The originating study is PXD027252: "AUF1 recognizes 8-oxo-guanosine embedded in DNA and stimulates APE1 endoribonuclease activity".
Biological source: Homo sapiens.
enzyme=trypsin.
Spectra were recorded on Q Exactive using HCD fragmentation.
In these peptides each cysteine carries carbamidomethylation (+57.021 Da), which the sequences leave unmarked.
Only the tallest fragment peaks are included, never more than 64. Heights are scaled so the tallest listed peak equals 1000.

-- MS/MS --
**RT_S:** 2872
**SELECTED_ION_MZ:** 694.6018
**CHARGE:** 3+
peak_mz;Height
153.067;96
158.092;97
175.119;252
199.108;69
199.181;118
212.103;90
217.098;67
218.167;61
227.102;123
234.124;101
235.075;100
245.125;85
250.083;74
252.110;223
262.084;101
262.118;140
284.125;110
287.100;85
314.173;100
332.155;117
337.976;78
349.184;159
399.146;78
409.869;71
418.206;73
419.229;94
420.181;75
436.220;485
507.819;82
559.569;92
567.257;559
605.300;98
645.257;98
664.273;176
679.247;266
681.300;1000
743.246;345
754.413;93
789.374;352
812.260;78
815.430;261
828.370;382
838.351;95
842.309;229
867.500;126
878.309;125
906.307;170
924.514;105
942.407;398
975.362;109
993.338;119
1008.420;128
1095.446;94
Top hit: GGHM[+15.9949]DDGGYSM[+15.9949]NFNMSSSR - 0.99
PTMs: oxidation on M4 and oxidation on M11 | Monoisotopic mass: 2080.7673 Da | Precursor mass error: +7.8 ppm | Cleavages seen: 12 of 18 | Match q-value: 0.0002 | Observed mass: 2080.784 Da | Stretches of unproven order: G1-H3, D5-G8
Assignments:
175.119 y1
349.184 y3
436.220 y4
567.257 y5
681.300 y6
828.370 y7
942.407 y8
252.110 b3
399.146 b4
743.246 b8
906.307 b9
993.338 b10
158.092 y1-NH3
245.125 y2-NH3
332.155 y3-NH3
418.206 y4-H2O
664.273 y6-NH3
975.362 y17-H2O++
679.247 b8-CH4SO
842.309 b9-CH4SO
878.309 a9
234.124 internal NF-CO
235.075 internal SM[+15.9949]
262.084 internal M[+15.9949]N
262.118 internal NF